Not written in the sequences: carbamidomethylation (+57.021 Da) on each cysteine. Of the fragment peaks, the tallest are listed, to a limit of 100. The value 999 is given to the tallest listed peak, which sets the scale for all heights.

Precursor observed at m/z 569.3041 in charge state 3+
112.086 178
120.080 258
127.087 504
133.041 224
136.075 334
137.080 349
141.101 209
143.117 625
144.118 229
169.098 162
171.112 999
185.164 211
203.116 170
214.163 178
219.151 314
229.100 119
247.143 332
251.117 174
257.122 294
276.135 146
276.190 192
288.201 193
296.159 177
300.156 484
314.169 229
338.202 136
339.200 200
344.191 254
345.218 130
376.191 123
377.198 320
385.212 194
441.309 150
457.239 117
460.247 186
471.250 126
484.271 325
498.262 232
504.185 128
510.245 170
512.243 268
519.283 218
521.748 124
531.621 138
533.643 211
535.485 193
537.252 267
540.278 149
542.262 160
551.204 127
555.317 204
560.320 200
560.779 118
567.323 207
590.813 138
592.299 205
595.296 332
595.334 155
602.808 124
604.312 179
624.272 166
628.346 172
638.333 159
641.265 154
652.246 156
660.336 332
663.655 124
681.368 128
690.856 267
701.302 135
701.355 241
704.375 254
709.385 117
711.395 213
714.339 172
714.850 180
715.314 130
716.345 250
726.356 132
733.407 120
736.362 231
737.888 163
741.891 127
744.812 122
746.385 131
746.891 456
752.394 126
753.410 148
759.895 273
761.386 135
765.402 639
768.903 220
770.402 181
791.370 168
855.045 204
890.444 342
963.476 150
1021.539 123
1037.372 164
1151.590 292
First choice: AVELAANTK(carb)GICFIR (confidence 90%)
Matched intensity: 31%
Species: Homo sapiens
Precursor neutral mass: 1704.890 Da
Order not shown by the fragments: A1-V2, L4-A5, G10-I11, C12-F13, I14-R15
What each peak is: 112.09 = immonium R-NH3, 120.08 = immonium F, 133.04 = immonium C(cam), 143.12 = a2, 171.11 = b2, 257.12 = int AAN, 288.20 = y2, 296.16 = int ELA-H2O, 300.16 = b3, 314.17 = int ELA, 460.25 = y7-NH3 2+, 471.25 = b9 2+, 484.27 = b5, 519.28 = y8 2+, 555.32 = b6, 595.30 = y4, 602.81 = y10-H2O 2+, 638.33 = y11-H2O 2+, 752.39 = b8-H2O, 759.90 = y13-NH3 2+, 765.40 = y6, 770.40 = b8, 1151.59 = y9

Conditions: Biological source: Homo sapiens. Conditions of this sample: strain: HepaRG; material: differentiated HepaRG cells; genotype: vector control. Digestion of the proteins employed trypsin. Data were collected on 6550 iFunnel Q-TOF LC/MS.